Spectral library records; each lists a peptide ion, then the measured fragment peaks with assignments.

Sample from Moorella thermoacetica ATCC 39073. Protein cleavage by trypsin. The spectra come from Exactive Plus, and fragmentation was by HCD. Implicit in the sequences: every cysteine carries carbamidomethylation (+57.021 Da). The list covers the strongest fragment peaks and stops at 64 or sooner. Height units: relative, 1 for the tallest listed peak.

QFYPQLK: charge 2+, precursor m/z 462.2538
69.071 <0.04>
70.066 <0.41> [imm. P]
72.082 <0.28>
73.048 <0.05>
74.061 <0.08>
84.045 <0.21> [imm. Q-NH3]
84.081 <0.22> [imm. K-NH3]
86.097 <1.00> [imm. L/I]
87.056 <0.03>
88.040 <0.07>
91.058 <0.11>
101.071 <0.13> [a1]
102.055 <0.07>
110.072 <0.10>
112.087 <0.04>
115.087 <0.05>
120.081 <0.41> [imm. F]
129.102 <0.33> [y1-H2O]
130.065 <0.04>
130.086 <0.11> [y1-NH3]
136.076 <0.96> [imm. Y]
143.118 <0.03>
147.113 <0.19> [y1]
149.045 <0.05>
157.134 <0.03>
158.092 <0.03>
159.076 <0.03>
159.092 <0.04>
167.055 <0.09>
175.119 <0.20>
183.149 <0.04>
197.129 <0.03>
198.123 <0.03> [internal PQ-CO]
199.181 <0.05>
201.123 <0.03>
203.121 <0.05>
222.656 <0.04>
225.043 <0.02>
226.118 <0.19> [internal PQ]
230.129 <0.10>
231.113 <0.19>
232.140 <0.04>
243.157 <0.04> [y4^2]
248.139 <0.08> [a2]
258.123 <0.08> [b2-H2O]
259.107 <0.03> [b2-NH3]
260.197 <0.11> [y2]
272.171 <0.19>
339.203 <0.08> [internal PQL]
341.017 <0.11>
359.028 <0.85>
371.229 <0.04> [y3-NH3]
388.254 <0.02> [y3]
421.187 <0.08> [b3-H2O]
429.088 <0.27>
435.901 <0.05>
450.269 <0.02>
453.247 <0.16> [prec-H2O^2]
485.308 <0.37> [y4]
505.808 <0.08>
506.301 <0.05>
535.264 <0.04>
646.297 <0.07> [b5-H2O]
648.371 <0.09> [y5]
Chance of being right: 99%

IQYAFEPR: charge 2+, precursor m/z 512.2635
72.081 <0.29>
74.060 <0.08>
84.045 <0.12> [imm. E-H2O]
84.081 <0.32>
86.097 <1.00> [imm. L/I]
87.056 <0.03>
88.039 <0.02>
101.071 <0.06> [imm. Q]
102.055 <0.07> [imm. E]
110.071 <0.10>
112.087 <0.04> [imm. R-NH3]
113.071 <0.02>
115.086 <0.05>
116.070 <0.02>
120.080 <0.17> [imm. F]
127.086 <0.02>
129.066 <0.02>
129.102 <0.25>
130.065 <0.02>
130.086 <0.06>
131.117 <0.08>
133.042 <0.02>
136.075 <0.19> [imm. Y]
141.065 <0.02>
141.101 <0.02>
143.117 <0.06>
147.112 <0.09>
155.081 <0.03>
157.133 <0.06>
158.092 <0.04> [y1-NH3]
159.076 <0.03>
159.091 <0.03>
169.133 <0.03>
171.112 <0.03>
173.091 <0.02>
175.118 <0.15> [y1]
183.112 <0.02>
183.148 <0.03>
185.128 <0.03>
185.164 <0.03>
186.086 <0.02>
186.122 <0.02>
187.143 <0.04>
191.117 <0.02>
197.128 <0.03>
197.164 <0.03>
199.180 <0.03>
200.138 <0.02>
201.123 <0.03>
211.142 <0.02>
215.138 <0.02>
218.149 <0.02>
225.122 <0.04> [b2-NH3]
227.175 <0.02>
235.105 <0.02> [internal YA]
242.149 <0.08> [b2]
255.144 <0.03> [y2-NH3]
272.170 <0.13> [y2]
446.716 <0.02> [y7-H2O^2]
503.282 <0.02>
548.281 <0.03> [y4]
619.316 <0.05> [y5]
782.378 <0.14> [y6]
893.408 <0.02> [y7-NH3]
Chance of being right: 90%

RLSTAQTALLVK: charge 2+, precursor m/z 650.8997
101.071 <0.19> [imm. Q]
102.055 <0.16>
110.071 <0.34>
115.087 <0.12>
120.081 <0.50>
129.102 <1.00> [y1-H2O]
130.086 <0.36> [y1-NH3]
133.043 <0.35>
136.076 <0.45>
143.081 <0.10>
143.118 <0.25>
147.113 <0.90> [y1]
157.133 <0.26>
171.112 <0.15>
173.128 <0.12>
175.119 <0.70>
185.128 <0.27>
185.165 <0.20>
197.128 <0.13>
201.123 <0.12>
242.149 <0.17>
244.165 <0.30>
246.181 <0.45> [y2]
272.172 <0.13>
329.190 <0.12> [b6^2]
359.028 <0.23>
359.266 <0.15> [y3]
369.718 <0.19>
370.705 <0.15> [b7-H2O^2]
379.711 <0.16> [b7^2]
406.224 <0.70> [b8-H2O^2]
415.228 <0.37> [b8^2]
432.260 <0.15>
436.245 <0.12>
442.277 <0.18>
471.772 <0.19> [b9^2]
535.302 <0.10>
555.361 <0.25>
642.400 <0.11>
643.353 <0.27>
644.340 <0.33>
669.406 <0.19>
685.363 <0.15>
727.838 <0.10>
738.431 <0.10>
745.387 <0.14>
777.428 <0.11>
787.391 <0.10>
823.405 <0.11>
829.450 <0.62> [b8]
848.444 <0.11>
872.475 <0.12>
891.470 <0.13>
892.449 <0.17>
900.474 <0.16>
914.548 <0.13>
942.537 <0.79> [b9]
943.556 <0.19>
1018.461 <0.10>
1027.630 <0.20> [a10]
1052.483 <0.18>
1055.621 <0.61> [b10]
1126.703 <0.16>
1154.687 <0.24> [b11]
Chance of being right: 99%

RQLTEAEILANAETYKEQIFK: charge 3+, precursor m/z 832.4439
175.119 <0.16>
185.128 <0.08> [internal LA]
186.087 <0.09> [internal AN]
201.086 <0.08> [internal EA]
201.123 <0.07>
212.102 <0.08>
246.124 <0.16>
261.159 <0.12> [internal IF]
274.119 <0.13>
294.181 <0.28> [y2]
316.151 <0.12>
355.070 <0.08>
389.144 <0.07>
414.714 <0.16> [b7^2]
471.256 <0.25> [b8^2]
499.292 <0.07> [b4]
507.267 <0.07>
527.798 <0.14> [b9^2]
628.338 <0.13> [b5]
655.854 <0.18> [b12^2]
664.368 <0.15> [y5]
665.361 <0.09>
685.848 <0.07> [y11^2]
686.352 <0.08> [y11^2 iso1]
699.374 <0.14> [b6]
721.367 <0.08> [y12^2]
738.890 <0.08>
763.398 <0.07>
792.471 <0.12> [y6]
820.431 <0.11>
821.423 <0.10>
826.443 <0.07> [prec-H2O^3]
828.420 <1.00> [b7]
913.505 <0.10> [a8]
933.494 <0.07>
941.504 <1.00> [b8]
955.518 <0.14> [y7]
963.476 <0.08>
969.502 <0.14>
981.503 <0.07>
1020.024 <0.09>
1027.512 <0.09>
1045.042 <0.16> [b18^2]
1048.555 <0.07>
1054.589 <0.30> [b9]
1055.575 <0.19>
1056.574 <0.28> [y8]
1077.059 <0.11>
1077.538 <0.12>
1113.061 <0.18>
1125.627 <0.23> [b10]
1129.493 <0.12>
1185.616 <0.23> [y9]
1239.660 <0.09> [b11]
1242.669 <0.10>
1256.649 <0.19> [y10]
1277.648 <0.11>
1329.711 <0.12>
1353.685 <0.08> [y11-NH3]
1370.693 <0.23> [y11]
1424.704 <0.09> [y12-NH3]
1441.730 <0.21> [y12]
1476.780 <0.12>
1554.814 <0.08> [y13]
Chance of being right: 99%